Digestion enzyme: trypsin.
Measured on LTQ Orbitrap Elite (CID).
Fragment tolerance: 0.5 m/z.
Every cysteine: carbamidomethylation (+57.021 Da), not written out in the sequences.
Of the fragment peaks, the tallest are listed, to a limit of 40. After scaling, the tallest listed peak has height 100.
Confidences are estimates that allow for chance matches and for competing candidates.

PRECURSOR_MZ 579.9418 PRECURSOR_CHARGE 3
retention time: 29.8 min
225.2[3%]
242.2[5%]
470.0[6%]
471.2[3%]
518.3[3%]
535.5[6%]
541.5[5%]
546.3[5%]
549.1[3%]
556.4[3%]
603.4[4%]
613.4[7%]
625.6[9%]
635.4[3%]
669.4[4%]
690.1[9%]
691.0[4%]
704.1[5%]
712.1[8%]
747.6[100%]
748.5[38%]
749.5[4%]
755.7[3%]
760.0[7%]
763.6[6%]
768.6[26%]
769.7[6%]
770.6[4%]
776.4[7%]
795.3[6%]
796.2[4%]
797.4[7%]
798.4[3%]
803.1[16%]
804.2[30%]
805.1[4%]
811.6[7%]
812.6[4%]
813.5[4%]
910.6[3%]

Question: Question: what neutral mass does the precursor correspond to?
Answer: The m/z less the proton mass (1.00728), all multiplied by 3, is 1736.804 Da.

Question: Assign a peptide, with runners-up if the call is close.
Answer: MALNHM[Oxidation]VQQDYFPK, probability 95%

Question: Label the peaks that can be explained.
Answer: {"b8++": 471.2, "b9++": 535.5, "y5+": 669.4, "y11++": 712.1, "b12++": 747.6, "y12++": 768.6, "y6+": 797.4, "y6+ 13C": 798.4, "y13++": 804.2}

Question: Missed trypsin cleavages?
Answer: Missed sites: 0.

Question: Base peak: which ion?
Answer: Ion: b12++. m/z: 747.6. Corresponds to the first 12 residues (MALNHMVQQDYF), charge 2+.

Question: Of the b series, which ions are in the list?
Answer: b8, b9 and b12.